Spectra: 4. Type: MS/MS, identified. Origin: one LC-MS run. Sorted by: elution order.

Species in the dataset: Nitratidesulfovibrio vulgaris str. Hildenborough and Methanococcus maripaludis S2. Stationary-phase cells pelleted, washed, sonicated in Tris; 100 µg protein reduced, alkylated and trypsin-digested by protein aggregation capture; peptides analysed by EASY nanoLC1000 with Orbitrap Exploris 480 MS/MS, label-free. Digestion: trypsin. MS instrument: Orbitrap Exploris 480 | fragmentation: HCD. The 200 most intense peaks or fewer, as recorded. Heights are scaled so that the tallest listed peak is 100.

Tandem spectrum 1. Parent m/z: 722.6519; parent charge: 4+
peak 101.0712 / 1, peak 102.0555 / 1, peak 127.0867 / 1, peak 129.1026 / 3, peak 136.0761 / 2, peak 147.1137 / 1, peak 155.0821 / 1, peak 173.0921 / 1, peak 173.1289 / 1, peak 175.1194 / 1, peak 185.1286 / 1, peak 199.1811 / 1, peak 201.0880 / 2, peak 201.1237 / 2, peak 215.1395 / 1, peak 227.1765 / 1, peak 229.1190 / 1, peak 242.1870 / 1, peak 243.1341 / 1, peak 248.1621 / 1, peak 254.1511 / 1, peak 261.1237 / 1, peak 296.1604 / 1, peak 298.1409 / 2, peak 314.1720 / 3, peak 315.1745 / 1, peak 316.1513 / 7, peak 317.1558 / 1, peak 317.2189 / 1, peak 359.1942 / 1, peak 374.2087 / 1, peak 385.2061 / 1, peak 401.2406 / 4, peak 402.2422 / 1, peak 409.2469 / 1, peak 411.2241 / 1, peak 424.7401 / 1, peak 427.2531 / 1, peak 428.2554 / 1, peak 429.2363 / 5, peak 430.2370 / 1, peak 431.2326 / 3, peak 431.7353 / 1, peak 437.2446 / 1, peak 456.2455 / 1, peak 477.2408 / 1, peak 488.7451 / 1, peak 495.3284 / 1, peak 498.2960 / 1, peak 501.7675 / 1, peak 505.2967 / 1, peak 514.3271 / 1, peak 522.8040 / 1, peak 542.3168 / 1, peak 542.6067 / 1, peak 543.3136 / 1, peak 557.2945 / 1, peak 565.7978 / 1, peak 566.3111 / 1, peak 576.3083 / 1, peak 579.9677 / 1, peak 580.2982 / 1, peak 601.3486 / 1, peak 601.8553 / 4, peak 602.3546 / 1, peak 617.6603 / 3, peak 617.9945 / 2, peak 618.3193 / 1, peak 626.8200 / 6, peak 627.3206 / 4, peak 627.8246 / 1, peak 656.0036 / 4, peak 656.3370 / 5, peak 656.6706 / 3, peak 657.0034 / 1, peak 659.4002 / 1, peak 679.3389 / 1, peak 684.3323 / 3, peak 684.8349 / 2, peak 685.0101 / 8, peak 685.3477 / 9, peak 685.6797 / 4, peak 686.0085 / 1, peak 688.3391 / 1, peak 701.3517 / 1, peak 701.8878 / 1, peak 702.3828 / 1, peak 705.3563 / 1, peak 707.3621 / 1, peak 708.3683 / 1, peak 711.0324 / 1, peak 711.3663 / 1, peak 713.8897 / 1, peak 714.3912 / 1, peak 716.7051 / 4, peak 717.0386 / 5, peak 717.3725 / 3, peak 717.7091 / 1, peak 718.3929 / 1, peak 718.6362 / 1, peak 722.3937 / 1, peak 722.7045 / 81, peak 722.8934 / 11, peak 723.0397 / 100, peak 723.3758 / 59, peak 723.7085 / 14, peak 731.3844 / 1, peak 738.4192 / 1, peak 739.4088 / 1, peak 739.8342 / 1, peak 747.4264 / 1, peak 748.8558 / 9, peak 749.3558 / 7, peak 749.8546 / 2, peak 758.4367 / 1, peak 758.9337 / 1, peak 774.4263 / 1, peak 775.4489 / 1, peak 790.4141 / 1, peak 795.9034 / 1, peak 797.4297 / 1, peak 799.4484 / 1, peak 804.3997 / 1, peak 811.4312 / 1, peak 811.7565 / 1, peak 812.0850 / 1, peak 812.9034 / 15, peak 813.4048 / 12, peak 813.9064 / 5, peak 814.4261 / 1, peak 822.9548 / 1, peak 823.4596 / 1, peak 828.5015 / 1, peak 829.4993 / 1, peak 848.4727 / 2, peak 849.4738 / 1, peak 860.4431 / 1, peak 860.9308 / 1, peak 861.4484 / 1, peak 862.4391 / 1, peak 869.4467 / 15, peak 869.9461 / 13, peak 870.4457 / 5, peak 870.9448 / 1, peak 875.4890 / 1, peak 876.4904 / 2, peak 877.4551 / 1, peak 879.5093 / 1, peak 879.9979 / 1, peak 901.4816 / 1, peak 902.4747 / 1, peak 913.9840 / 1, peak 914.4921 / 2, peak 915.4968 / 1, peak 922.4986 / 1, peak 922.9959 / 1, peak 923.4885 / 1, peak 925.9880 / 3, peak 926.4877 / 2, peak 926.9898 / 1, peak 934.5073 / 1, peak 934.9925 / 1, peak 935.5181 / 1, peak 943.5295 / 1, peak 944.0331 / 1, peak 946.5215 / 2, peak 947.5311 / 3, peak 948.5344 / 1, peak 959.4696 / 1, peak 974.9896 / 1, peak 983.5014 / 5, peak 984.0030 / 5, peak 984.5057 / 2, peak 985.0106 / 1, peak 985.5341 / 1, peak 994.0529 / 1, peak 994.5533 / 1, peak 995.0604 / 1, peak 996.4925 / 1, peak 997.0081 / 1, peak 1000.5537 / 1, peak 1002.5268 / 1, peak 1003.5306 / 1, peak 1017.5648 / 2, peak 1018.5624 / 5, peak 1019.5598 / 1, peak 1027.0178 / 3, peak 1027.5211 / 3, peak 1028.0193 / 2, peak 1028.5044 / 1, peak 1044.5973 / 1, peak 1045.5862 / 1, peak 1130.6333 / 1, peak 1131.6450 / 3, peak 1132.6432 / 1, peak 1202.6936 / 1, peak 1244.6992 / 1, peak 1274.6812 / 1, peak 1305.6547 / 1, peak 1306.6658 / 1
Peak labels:
147.11,y1 +K
248.16,y2 +T
505.30,y4 +KE
747.43,y6 +EL
848.47,y7 +T
424.74,y7^2
947.53,y8 +V
1044.60,y9 +P
522.80,y9^2
1274.68,y11 +TE
701.89,y12^2 +K
758.44,y13^2 +L
822.95,y14^2 +E
879.51,y15^2 +I
943.53,y16^2 +Q
994.05,y17^2 +T
155.08,b2 +GP
254.15,b3 +V
495.33,b5 +KI
738.42,b7 +NE
901.48,b8 +Y
1002.53,b9 +T
501.77,b9^2
565.80,b10^2 +Q
922.50,b16^2
714.39,b19^3 +PVT
914.49,b24^3
129.10,y1-18
359.19,y3-18
601.35,y5-17
985.53,y17-17^2
913.98,b16-17^2
127.09,a2
718.39,precursor-17^4
101.07,immonium Q
102.06,immonium E
136.08,immonium Y
758.93,y13^2 M+1
823.46,y14^2 M+1
849.47,y7 M+1
923.00,b16^2 M+1
944.03,y16^2 M+1
948.53,y8 M+1
994.55,y17^2 M+1
995.06,y17^2 M+2
1003.53,b9 M+1
Call: GPVKINEYTQIELKTEPVTELKETK (probable)
Mods: none | Error: +6.7 ppm | Bond coverage: 18 of 24 | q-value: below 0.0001 | Order not fixed by the main ion series: G1-P2, K4-I5, N6-E7, T15-E16, E20-L21, K22-E23
Probable co-eluting peptide: LSDILKEDYIDREVGSGTR/3 at m/z 722.71, with y1 175.12, b2 201.12, b3 316.15, b4 429.24, y5 477.24, b5 542.32, y6 576.31, y7 705.36, b11 1305.65

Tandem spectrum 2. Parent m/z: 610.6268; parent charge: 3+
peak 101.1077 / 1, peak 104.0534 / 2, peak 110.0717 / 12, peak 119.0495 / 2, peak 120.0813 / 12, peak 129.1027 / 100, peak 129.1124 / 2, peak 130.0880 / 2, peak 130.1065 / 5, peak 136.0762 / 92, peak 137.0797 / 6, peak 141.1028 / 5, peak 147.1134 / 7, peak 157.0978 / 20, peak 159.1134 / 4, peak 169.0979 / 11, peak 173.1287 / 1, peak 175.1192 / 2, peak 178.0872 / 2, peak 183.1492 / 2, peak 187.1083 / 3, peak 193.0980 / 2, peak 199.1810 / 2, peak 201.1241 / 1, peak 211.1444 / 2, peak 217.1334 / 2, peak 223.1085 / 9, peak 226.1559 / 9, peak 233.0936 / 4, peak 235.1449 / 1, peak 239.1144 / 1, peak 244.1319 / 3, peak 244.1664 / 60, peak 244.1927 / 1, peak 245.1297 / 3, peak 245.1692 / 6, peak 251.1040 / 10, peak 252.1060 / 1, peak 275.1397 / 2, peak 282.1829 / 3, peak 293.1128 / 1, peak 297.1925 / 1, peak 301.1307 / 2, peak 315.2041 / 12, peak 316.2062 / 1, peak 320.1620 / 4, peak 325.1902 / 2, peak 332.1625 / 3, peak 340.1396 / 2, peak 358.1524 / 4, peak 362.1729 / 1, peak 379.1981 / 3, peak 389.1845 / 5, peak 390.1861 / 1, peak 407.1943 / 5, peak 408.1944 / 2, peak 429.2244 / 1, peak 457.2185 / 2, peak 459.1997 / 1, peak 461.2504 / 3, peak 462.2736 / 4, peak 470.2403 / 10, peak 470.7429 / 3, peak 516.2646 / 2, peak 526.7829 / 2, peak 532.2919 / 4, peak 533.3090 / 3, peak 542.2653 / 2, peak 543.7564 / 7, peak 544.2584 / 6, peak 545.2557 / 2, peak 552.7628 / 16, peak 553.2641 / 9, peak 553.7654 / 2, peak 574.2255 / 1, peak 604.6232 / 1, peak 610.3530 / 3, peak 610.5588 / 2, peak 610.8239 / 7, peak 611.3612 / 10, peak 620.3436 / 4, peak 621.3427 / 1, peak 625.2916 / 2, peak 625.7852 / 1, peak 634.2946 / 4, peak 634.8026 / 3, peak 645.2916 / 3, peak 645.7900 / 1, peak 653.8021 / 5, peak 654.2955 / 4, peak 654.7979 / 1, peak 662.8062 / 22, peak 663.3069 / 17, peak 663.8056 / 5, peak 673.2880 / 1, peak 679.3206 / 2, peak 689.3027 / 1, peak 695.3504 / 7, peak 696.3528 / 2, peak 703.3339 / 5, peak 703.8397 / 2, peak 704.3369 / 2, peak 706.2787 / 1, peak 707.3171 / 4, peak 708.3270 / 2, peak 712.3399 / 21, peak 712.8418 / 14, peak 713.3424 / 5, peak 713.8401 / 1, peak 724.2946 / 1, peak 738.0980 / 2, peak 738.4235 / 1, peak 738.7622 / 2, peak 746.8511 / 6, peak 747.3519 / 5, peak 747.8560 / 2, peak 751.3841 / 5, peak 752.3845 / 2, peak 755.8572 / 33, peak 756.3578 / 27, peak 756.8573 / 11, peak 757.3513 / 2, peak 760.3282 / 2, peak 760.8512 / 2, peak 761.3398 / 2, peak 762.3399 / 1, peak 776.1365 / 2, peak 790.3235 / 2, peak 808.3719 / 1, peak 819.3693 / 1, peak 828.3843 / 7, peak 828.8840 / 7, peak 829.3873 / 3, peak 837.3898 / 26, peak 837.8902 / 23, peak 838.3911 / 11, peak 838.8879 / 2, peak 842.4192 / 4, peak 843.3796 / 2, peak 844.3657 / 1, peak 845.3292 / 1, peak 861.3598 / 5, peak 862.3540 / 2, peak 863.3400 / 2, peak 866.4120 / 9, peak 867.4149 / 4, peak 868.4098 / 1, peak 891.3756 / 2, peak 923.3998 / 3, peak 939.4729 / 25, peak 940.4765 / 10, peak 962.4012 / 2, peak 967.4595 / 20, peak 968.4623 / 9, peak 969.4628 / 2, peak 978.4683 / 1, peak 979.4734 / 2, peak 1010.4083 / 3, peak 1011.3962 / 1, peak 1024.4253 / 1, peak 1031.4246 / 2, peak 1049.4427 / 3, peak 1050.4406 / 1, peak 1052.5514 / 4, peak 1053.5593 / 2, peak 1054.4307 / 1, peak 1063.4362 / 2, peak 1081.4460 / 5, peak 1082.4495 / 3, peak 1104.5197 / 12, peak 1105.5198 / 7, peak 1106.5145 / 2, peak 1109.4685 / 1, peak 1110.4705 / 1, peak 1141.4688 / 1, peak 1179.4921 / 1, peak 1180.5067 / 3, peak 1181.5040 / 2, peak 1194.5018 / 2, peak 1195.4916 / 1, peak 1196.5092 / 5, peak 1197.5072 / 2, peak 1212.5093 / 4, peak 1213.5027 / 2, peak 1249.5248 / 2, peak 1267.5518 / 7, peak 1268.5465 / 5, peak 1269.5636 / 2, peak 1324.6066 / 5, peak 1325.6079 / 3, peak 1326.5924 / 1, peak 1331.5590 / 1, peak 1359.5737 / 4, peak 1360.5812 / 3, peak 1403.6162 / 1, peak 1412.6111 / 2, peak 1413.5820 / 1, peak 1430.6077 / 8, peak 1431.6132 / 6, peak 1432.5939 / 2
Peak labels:
147.11,y1 +K
244.17,y2 +P
315.20,y3 +A
462.27,y4 +F
533.31,y5 +A
620.34,y6 +S
751.38,y7 +M
866.41,y8 +D
967.46,y9 +T
1104.52,y10 +H
552.76,y10^2
634.29,y11^2 +Y
1324.61,y12 +G
662.81,y12^2
712.34,y13^2 +V
755.86,y14^2 +S
837.39,y15^2 +Y
157.10,b2 +GV
320.16,b3 +Y
407.19,b4 +S
130.09,y1-17
226.16,y2-18
297.19,y3-18
543.76,y10-18^2
625.29,y11-18^2
625.79,y11-17^2
653.80,y12-18^2
654.30,y12-17^2
703.33,y13-18^2
746.85,y14-18^2
828.38,y15-18^2
389.18,b4-18
129.10,a2
379.20,a4
604.62,precursor-18^3
141.10,AP-28 internal
159.11,SV-28 internal
169.10,AP internal
187.11,SV internal
223.11,YS-28 internal
233.09,YS-18 internal
239.11,HT internal
244.13,SVG internal
251.10,YS internal
301.13,YH internal
358.15,GYH internal
457.22,VGYH internal
459.20,GYHT internal
101.11,immonium K
104.05,immonium M
110.07,immonium H
120.08,immonium F
136.08,immonium Y
130.11,a2 M+1
137.08,immonium Y M+1
245.17,y2 M+1
252.11,YS internal M+1
316.21,y3 M+1
390.19,b4-18 M+1
408.19,b4 M+1
544.26,y10-18^2 M+1
553.26,y10^2 M+1
553.77,y10^2 M+2
621.34,y6 M+1
654.80,y12-17^2 M+1
663.31,y12^2 M+1
663.81,y12^2 M+2
703.84,y13-18^2 M+1
704.34,y13-18^2 M+2
712.84,y13^2 M+1
713.34,y13^2 M+2
713.84,y13^2 M+3
747.35,y14-18^2 M+1
747.86,y14-18^2 M+2
752.38,y7 M+1
756.36,y14^2 M+1
756.86,y14^2 M+2
828.88,y15-18^2 M+1
829.39,y15-18^2 M+2
837.89,y15^2 M+1
838.39,y15^2 M+2
838.89,y15^2 M+3
867.41,y8 M+1
968.46,y9 M+1
969.46,y9 M+2
1105.52,y10 M+1
1106.51,y10 M+2
1325.61,y12 M+1
Call: GVYSVGYHTDMSAFAPK (confident)
Mods: none | Error: +7.2 ppm | Bond coverage: 15 of 16 | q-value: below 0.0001 | Order not fixed by the main ion series: G1-V2

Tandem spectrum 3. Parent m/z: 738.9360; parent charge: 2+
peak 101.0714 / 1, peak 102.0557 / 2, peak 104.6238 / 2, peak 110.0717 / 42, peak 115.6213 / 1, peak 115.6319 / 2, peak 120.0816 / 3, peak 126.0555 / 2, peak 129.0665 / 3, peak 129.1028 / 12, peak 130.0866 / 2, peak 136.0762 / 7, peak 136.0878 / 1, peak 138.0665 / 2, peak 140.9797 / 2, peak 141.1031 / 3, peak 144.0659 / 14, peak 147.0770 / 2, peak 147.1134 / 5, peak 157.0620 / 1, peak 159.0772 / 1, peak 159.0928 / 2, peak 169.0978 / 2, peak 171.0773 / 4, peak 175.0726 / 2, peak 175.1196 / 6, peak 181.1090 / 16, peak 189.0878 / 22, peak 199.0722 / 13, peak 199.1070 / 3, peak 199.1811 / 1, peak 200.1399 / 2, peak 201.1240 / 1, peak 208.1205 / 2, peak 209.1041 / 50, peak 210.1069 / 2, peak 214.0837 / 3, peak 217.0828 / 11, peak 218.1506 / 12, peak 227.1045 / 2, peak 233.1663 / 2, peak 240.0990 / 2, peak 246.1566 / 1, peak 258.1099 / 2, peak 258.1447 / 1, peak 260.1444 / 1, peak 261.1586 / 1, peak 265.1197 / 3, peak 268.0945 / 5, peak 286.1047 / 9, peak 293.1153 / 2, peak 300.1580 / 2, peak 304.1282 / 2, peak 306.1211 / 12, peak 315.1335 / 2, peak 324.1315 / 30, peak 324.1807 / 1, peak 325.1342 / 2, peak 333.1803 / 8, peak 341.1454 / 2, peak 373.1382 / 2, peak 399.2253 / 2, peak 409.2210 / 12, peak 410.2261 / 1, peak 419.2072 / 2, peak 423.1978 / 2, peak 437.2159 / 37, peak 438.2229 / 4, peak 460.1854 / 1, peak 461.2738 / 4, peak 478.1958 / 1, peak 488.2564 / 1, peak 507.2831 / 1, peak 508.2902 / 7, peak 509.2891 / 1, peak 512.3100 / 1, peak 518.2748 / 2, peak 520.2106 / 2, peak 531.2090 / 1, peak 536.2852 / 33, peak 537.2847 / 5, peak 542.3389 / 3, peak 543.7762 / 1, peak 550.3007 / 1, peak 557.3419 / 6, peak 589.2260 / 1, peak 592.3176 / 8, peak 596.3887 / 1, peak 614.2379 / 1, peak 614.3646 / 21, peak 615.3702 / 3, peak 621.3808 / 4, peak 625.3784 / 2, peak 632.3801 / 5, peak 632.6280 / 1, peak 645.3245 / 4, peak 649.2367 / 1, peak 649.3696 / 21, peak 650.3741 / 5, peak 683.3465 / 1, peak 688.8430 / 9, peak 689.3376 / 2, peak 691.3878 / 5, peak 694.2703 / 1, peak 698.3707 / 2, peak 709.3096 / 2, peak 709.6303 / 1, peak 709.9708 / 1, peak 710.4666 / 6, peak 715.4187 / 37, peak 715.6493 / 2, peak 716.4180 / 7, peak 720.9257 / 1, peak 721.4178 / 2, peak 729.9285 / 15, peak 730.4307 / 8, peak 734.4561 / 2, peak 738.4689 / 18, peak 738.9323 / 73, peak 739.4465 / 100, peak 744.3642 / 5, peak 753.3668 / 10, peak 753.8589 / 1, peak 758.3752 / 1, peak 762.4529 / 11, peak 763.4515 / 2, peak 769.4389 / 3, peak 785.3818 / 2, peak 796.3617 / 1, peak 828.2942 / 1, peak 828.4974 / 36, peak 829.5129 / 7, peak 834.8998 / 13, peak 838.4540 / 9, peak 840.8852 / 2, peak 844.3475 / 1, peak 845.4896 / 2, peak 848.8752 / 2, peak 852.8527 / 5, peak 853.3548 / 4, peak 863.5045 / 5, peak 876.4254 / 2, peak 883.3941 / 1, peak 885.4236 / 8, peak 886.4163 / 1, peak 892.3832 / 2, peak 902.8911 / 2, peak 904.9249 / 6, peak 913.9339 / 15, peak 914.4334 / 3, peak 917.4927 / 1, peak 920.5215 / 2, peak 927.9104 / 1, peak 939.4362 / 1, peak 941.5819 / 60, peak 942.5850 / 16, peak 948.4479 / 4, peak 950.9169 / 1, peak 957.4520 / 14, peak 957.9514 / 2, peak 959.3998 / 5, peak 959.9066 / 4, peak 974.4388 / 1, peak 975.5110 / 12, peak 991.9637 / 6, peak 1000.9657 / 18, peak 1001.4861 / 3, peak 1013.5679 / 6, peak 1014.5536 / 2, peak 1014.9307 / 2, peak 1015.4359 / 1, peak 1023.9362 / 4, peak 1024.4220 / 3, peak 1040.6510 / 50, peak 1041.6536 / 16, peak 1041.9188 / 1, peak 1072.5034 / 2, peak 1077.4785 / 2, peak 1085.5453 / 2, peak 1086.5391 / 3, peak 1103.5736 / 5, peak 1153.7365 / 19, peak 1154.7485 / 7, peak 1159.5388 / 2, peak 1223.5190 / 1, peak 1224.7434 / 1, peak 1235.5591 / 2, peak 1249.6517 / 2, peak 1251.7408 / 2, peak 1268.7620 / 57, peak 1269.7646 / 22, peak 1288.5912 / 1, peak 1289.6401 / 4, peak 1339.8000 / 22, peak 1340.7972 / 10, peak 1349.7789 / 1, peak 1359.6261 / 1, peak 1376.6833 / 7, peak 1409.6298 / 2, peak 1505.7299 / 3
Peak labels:
175.12,y1 +R
246.16,y2 +A
557.34,y5 +PLT
614.36,y6 +G
715.42,y7 +T
828.50,y8 +I
941.58,y9 +L
1040.65,y10 +V
1153.74,y11 +I
1268.76,y12 +D
1339.80,y13 +A
209.10,b2 +HA
324.13,b3 +D
437.22,b4 +I
536.29,b5 +V
649.37,b6 +L
762.45,b7 +I
863.50,b8 +T
920.52,b9 +G
1251.74,y12-17
306.12,b3-18
419.21,b4-18
518.27,b5-18
845.49,b8-18
181.11,a2
409.22,a4
508.29,a5
734.46,a7
729.93,precursor-18^2
738.93,precursor^2
159.08,TG internal
300.16,ADI internal
399.23,ADIV internal
110.07,immonium H
210.11,b2 M+1
325.13,b3 M+1
410.23,a4 M+1
438.22,b4 M+1
509.29,a5 M+1
537.28,b5 M+1
615.37,y6 M+1
650.37,b6 M+1
716.42,y7 M+1
730.43,precursor-18^2 M+1
763.45,b7 M+1
942.59,y9 M+1
1041.65,y10 M+1
1154.75,y11 M+1
1269.76,y12 M+1
1340.80,y13 M+1
Call: HADIVLITGPLTAR (confident)
Mods: none | Error: +7.7 ppm | Bond coverage: 11 of 13 | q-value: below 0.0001 | Order not fixed by the main ion series: P10-T12
Probable co-eluting peptide: DTSSGTYESWQHFVMKDAK/3 at m/z 739.67, with y1 147.11, b2 217.08, y2 218.15, y3 333.18, y4 461.27, y5 592.32, y6 691.39, y7 838.45, y8 975.51, y9 1103.57, y11 1376.68, y12 1505.73

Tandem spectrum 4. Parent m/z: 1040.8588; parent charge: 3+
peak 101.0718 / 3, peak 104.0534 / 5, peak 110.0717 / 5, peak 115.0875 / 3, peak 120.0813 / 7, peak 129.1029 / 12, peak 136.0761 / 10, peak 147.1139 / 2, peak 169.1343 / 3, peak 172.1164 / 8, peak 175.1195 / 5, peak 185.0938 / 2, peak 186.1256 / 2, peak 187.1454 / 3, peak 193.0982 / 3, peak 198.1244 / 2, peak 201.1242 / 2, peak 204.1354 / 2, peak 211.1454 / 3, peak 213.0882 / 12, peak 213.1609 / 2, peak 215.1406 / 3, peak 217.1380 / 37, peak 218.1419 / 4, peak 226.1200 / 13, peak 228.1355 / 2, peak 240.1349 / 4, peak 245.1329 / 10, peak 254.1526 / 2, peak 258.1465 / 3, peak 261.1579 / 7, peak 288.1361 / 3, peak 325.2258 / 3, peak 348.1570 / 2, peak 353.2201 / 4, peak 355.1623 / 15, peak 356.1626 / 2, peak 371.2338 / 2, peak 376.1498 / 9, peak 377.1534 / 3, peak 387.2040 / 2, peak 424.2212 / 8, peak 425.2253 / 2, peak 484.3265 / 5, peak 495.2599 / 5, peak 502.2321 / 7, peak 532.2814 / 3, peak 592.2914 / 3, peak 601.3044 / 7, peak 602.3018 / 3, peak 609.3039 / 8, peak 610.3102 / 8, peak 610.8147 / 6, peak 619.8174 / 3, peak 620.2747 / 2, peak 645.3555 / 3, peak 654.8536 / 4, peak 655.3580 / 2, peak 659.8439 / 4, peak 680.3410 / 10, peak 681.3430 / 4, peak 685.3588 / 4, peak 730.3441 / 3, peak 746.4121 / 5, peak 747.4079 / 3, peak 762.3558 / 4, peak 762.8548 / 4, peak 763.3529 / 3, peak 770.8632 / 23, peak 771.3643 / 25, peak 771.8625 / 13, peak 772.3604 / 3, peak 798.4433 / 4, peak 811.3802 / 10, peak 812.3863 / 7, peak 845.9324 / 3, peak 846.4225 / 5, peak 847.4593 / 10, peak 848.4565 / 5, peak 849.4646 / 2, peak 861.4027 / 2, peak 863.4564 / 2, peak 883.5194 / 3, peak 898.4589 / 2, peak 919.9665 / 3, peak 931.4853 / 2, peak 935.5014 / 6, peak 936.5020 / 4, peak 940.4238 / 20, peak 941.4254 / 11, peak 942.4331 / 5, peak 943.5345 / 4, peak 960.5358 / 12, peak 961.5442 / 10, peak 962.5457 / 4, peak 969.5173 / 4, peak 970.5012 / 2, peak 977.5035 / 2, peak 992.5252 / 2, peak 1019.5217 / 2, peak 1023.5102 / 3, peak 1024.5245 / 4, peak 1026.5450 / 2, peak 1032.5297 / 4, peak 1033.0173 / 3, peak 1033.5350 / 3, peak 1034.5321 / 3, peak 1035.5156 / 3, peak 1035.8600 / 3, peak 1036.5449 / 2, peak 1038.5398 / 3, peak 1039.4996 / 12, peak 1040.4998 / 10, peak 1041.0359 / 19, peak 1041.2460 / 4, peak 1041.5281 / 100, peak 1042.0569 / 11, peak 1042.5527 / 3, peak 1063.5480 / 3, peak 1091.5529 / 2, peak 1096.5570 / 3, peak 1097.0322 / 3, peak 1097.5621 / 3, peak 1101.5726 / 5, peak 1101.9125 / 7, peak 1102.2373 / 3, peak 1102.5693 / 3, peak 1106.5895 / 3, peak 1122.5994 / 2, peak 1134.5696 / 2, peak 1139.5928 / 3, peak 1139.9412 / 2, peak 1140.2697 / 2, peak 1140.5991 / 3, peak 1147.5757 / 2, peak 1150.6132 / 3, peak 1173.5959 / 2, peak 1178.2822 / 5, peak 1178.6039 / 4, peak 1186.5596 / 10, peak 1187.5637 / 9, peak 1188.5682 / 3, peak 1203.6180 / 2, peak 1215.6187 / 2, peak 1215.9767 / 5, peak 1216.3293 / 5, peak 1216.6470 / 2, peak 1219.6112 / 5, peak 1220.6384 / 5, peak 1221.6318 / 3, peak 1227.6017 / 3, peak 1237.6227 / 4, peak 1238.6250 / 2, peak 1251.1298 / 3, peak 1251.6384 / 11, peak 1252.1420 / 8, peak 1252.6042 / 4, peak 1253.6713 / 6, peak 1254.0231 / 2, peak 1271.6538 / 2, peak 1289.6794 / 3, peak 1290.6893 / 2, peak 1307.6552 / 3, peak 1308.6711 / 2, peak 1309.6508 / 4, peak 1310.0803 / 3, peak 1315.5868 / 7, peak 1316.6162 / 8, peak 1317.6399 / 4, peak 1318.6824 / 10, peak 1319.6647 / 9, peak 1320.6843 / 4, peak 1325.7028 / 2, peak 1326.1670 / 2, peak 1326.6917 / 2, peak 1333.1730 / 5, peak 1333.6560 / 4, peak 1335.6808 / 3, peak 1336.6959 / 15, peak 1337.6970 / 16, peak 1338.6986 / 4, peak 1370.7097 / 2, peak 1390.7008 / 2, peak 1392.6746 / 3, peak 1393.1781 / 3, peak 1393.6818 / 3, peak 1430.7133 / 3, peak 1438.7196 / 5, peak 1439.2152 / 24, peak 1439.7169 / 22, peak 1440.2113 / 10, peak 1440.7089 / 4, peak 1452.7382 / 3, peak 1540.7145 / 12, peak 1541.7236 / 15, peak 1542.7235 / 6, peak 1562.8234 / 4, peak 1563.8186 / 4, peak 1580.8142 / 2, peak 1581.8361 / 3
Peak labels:
147.11,y1 +K
204.14,y2 +G
261.16,y3 +G
424.22,y4 +Y
495.26,y5 +A
609.30,y6 +N
680.34,y7 +A
811.38,y8 +M
940.42,y9 +E
1186.56,y11 +FV
1540.71,y14 +PQE
770.86,y14^2
1251.13,y24^2
1438.72,y27^2 +PDY
245.13,b2 +ML
620.27,b5 +PDY
1580.81,b15
1430.71,b26^2
129.10,y1-18
186.13,y2-18
762.36,y14-17^2
1289.68,b12-18
1562.82,b15-18
1032.53,b19-18^2
1033.02,b19-17^2
217.14,a2
355.16,PQE internal
376.15,PDY internal
502.23,PQEF internal
601.30,PQEFV internal
685.36,PDYPLV internal
730.34,PQEFVE internal
101.07,immonium Q
104.05,immonium M
110.07,immonium H
120.08,immonium F
136.08,immonium Y
218.14,a2 M+1
356.16,PQE internal M+1
377.15,PDY internal M+1
425.23,y4 M+1
681.34,y7 M+1
762.85,y14-17^2 M+1
763.35,y14-17^2 M+2
771.36,y14^2 M+1
771.86,y14^2 M+2
772.36,y14^2 M+3
812.39,y8 M+1
941.43,y9 M+1
942.43,y9 M+2
1187.56,y11 M+1
1188.57,y11 M+2
1290.69,b12-18 M+1
1541.72,y14 M+1
1542.72,y14 M+2
1563.82,b15-18 M+1
Call: MLPDYPLVLHGASSVPQEFVEMANAYGGK (probable)
Mods: none | Error: +14.4 ppm | Bond coverage: 13 of 28 | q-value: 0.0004 | Order not fixed by the main ion series: M1-L2, P3-Y5, P6-V15, P16-E18, F19-V20